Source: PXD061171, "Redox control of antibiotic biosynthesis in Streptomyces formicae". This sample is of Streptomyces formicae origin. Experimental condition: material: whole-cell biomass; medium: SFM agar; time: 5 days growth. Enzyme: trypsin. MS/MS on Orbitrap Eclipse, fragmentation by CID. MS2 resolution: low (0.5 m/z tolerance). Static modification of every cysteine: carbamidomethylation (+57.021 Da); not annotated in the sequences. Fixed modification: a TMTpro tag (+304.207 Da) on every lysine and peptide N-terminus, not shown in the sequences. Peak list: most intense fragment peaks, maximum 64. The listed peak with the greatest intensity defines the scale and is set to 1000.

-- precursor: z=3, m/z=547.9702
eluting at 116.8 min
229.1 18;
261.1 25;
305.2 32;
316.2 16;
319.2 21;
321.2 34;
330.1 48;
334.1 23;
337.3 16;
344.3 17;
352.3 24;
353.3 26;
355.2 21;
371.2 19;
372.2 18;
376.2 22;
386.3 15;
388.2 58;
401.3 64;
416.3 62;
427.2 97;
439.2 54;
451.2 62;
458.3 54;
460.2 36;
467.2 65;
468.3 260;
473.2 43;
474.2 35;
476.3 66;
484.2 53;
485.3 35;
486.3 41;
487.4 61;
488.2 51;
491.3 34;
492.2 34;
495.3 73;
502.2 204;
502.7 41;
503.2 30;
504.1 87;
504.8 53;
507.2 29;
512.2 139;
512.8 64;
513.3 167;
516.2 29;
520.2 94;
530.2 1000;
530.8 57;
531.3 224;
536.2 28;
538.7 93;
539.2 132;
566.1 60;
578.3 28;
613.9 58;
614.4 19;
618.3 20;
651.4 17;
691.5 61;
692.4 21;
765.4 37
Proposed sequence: ELGM(+15.99)SLGFAGALR (confidence 90%)
Modifications: oxidation on M4; Chemical formula: C66[13C]7H121N17[15N]2O21S; Precursor error: +0.4 ppm; Intensity explained: 10%; Bond coverage: 4 of 12; Taxon: Streptomyces formicae; Precursor neutral mass: 1640.889 Da
Fragment matches:
y4: 416.3
y5: 487.4
y7: 691.5
y10^2: 520.2
y11-H2O^2: 539.2
y7+i: 692.4